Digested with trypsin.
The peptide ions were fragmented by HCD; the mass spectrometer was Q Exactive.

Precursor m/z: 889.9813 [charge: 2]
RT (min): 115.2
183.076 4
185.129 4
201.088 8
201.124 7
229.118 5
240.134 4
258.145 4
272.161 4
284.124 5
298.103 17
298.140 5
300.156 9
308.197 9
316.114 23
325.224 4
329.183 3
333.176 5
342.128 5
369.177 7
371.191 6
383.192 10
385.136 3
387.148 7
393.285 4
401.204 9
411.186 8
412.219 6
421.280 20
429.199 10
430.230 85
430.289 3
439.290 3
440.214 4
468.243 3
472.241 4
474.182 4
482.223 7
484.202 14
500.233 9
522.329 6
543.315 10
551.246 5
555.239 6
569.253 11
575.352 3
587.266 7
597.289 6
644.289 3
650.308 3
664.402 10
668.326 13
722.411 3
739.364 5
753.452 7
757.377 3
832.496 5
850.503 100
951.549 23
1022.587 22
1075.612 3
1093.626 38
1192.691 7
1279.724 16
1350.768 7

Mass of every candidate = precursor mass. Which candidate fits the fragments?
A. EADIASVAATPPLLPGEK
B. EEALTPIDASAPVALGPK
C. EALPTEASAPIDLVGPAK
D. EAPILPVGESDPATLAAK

Candidate A. Compare the matched b and y ions: 17 for A, 0 for B, 1 for C and 2 for D.

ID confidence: 99%
Assigned peaks:
b2-H2O	183.08
int. IA	185.13
b2	201.09
int. DI-CO	201.12
int. DI	229.12
y2-H2O	258.15
int. IAS	272.16
int. PGE	284.12
b3-H2O	298.10
int. ADI	300.16
int. PPL	308.20
b3	316.11
int. ASVA	329.18
y3	333.18
int. ADIA	371.19
a4	401.20
b4-H2O	411.19
y4-H2O	412.22
int. PPLL	421.28
b4	429.20
y4	430.23
a5	472.24
b5-H2O	482.22
b5	500.23
y5	543.32
b6-H2O	569.25
int. PPLLPG	575.35
b6	587.27
b7-H2O	668.33
b8-H2O	739.36
y7	753.45
b8	757.38
y8-H2O	832.50
y8	850.50
y9	951.55
y10	1022.59
y11-H2O	1075.61
y11	1093.63
y12	1192.69
y13	1279.72
y14	1350.77